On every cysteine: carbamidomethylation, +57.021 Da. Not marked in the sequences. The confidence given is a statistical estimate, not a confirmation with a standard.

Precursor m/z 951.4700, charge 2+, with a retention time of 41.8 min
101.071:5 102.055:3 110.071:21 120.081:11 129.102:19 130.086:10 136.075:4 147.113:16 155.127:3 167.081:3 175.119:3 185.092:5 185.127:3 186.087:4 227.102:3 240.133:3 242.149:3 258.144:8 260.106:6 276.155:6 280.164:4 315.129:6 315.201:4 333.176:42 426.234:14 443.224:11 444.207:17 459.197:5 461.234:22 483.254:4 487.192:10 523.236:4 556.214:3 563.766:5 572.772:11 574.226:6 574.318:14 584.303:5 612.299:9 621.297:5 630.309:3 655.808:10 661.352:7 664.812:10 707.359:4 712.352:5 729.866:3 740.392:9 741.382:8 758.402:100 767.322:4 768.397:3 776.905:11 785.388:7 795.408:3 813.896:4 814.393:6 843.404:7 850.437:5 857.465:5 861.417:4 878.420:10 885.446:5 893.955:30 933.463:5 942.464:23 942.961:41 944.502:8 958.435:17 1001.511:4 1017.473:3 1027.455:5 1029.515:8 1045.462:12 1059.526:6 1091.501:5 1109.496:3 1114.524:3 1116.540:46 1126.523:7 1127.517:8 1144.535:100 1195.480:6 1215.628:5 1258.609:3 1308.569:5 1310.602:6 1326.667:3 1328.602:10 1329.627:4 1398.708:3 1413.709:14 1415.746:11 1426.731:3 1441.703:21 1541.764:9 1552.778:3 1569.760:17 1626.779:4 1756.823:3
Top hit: DSFHSLRDSVPSLQGEK
Certainty: 99%
PTMs: none
Elemental formula: C81H128N24O29
Theoretical neutral mass: 1900.9279 Da
Precursor error: -1.3 ppm
Intensity explained: 88%
Cleavages seen: 16 of 16
Order not fixed by the main ion series: none
Peak annotations: 1144.535 b10, 758.402 y7, 1116.540 a10, 333.176 y3, 942.961 precursor-NH3^2+, 893.955 y16^2+, 942.464 precursor-H2O^2+, 461.234 y4, 110.071 H immonium, 1441.703 b13, 129.102 y1-H2O, 1569.760 b14, 444.207 y4-NH3, 958.435 b8, 147.113 y1, 1413.709 a13, 574.318 y5, 426.234 int(PSLQ), 1045.462 b9, 776.905 y14^2+, 1415.746 y13, 572.772 b10^2+, 120.081 F immonium, 443.224 y4-H2O, 487.192 b4, 878.420 b16^2+, 130.086 y1-NH3, 664.812 b12^2+, 655.808 b12-H2O^2+, 1541.764 a14, 612.299 int(PSLQGE), 740.392 y7-H2O, 944.502 y9, 258.144 y2-H2O, 741.382 y7-NH3, 1127.517 b10-NH3, 1126.523 b10-H2O, 661.352 y6, 785.388 b14^2+, 843.404 b7, 574.226 b5, 1310.602 b12-H2O, 315.129 int(QGE), 814.393 b15^2+ M+1, 1059.526 y10, 276.155 y2, 185.092 int(PS), 885.446 y16-NH3^2+, 850.437 y15^2+, 857.465 y8, 459.197 a4, 563.766 b10-H2O^2+, 101.071 Q immonium, 1215.628 y11, 621.297 b11^2+, 1027.455 b9-H2O, 712.352 b13-H2O^2+, 1626.779 b15, 813.896 b15^2+, 483.254 int(PSLQG), 523.236 b9^2+, 186.087 int(QG), 1017.473 a9, 102.055 E immonium, 1398.708 y13-NH3, 768.397 y14-NH3^2+, 242.149 int(LQ), 556.214 b5-H2O, 167.081 int(PS-H2O)

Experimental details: The biological source of the sample is Homo sapiens. Recorded for this sample: strain: HEK293; material: cells; extract: total proteome; method: SILAC labelling; fraction: 03. The proteins had been digested by trypsin. Ions fragmented via HCD.